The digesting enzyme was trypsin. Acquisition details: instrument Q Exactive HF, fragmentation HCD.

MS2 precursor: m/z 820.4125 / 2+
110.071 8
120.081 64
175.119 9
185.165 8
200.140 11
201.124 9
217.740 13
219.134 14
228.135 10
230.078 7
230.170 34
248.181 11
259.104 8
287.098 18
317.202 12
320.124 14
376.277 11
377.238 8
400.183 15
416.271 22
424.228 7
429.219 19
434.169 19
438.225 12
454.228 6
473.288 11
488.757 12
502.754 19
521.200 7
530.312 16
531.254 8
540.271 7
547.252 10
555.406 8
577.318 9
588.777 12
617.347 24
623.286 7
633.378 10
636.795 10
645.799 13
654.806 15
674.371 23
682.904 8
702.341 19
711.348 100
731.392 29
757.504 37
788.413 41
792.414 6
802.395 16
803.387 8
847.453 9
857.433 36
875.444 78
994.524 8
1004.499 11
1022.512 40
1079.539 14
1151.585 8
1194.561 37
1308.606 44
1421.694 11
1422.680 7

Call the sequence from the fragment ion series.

The precursor appears at m/z 820.4125 with charge 2+; its neutral mass is 1638.810 Da.

b ions, from the N-terminus, starting at a proton (1.007):
b1 317.202: +316.195 = S with the terminal +229.16
b2 416.271: +99.069 = V
b3 473.288: +57.017 = G
b4 530.312: +57.024 = G
b5 617.347: +87.035 = S
b6 674.371: +57.024 = G
b7 731.392: +57.021 = G
b8 788.413: +57.021 = G
b9 875.444: +87.031 = S
b10 1022.512: +147.068 = F
b11 1079.539: +57.027 = G
b12 1194.561: +115.022 = D
b13 1308.606: +114.045 = N
b14 1421.694: +113.088 = L/I
From the end of the b ladder to the whole peptide (MH+, less water): 200.11 = tentatively L/I + S, or T + V, order unknown

From these steps alone: [+229.1629]-SVGGSGGGSFGDNL<gap 200.11>. Any L could be I.

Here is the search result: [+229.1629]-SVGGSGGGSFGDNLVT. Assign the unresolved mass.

200.11: VT, 200.116 by calculation
Its calculated mass is 1638.805 Da, and the precursor gives 1638.810.

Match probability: 99%
Explained peaks:
875.444: b9
120.081: Imm-F
1308.606: b13
788.413: b8
1022.512: b10
1194.561: b12
857.433: b9-18
230.170: cleaved tag
731.392: b7
617.347: b5
674.371: b6
416.271: b2
434.169: int. FGDN
287.098: int. GDN
530.312: b4
400.183: int. GDNL
219.134: y2
320.124: int. FGD
1079.539: b11
317.202: b1
1421.694: b14
200.140: int. NL-28
1004.499: b10-18
473.288: b3
228.135: int. NL
847.453: a9
201.124: y2-18
994.524: a10
259.104: int. GGSG
230.078: int. DN